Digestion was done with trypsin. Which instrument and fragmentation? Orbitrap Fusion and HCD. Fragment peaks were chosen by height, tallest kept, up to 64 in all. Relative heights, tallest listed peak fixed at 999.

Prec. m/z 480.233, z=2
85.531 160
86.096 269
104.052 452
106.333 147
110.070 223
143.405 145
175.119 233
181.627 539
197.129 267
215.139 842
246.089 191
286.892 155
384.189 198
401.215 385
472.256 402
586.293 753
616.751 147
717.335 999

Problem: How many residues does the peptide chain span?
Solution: A total of 8 residues.

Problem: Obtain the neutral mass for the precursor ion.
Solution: (m/z − 1.00728) × 2 = 958.451 Da.

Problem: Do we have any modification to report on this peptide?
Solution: No modifications to list.

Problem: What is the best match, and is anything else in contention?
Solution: EIMNAPER - almost certain

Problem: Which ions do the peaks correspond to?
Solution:
  86.096 immonium L/I
  104.052 immonium M
  175.119 y1
  215.139 a2
  246.089 internal MN
  384.189 y3-NH3
  401.215 y3
  472.256 y4
  586.293 y5
  717.335 y6